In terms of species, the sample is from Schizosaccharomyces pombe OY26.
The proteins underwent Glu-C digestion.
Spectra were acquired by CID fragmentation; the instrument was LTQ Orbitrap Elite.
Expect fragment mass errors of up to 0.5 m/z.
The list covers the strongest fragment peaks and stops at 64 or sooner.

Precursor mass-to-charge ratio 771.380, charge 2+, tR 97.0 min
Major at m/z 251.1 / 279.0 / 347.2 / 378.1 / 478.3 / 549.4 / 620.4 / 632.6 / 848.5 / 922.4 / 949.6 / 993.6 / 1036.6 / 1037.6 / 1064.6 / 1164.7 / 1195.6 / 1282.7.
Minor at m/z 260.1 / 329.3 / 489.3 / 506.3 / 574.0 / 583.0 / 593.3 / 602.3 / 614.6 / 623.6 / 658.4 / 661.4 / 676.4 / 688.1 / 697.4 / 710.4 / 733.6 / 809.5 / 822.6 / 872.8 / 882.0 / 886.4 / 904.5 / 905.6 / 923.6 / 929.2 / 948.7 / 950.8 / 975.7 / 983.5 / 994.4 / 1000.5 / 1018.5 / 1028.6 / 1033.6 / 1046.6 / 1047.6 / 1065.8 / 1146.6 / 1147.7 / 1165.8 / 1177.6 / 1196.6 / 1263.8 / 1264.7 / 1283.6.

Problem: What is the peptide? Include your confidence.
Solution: {"DYVQSTDIAAMSKL": "99%"}

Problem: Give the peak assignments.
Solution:
251.1,a2
260.1,y2
279.0,b2
329.3,y3-H2O
347.2,y3
378.1,b3
478.3,y4
489.3,b4-NH3
506.3,b4
549.4,y5
574.0,y11-H2O++
583.0,y11++
593.3,b5
620.4,y6
632.6,y12++
676.4,b6-H2O
733.6,y7
809.5,b7
848.5,y8
904.5,b8-H2O
905.6,b8-NH3
922.4,b8
923.6,b8 iso1
949.6,y9
950.8,y9 iso1
993.6,b9
1018.5,y10-H2O
1036.6,y10
1037.6,y10 iso1
1046.6,b10-H2O
1064.6,b10
1065.8,b10 iso1
1146.6,y11-H2O
1147.7,y11-NH3
1164.7,y11
1165.8,y11 iso1
1177.6,b11-H2O
1195.6,b11
1196.6,b11 iso1
1263.8,y12
1264.7,b12-H2O
1282.7,b12
1283.6,b12 iso1

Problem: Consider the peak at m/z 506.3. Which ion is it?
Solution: That's b4 at m/z 506.3, in other words the first 4 residues (DYVQ), charge 1+.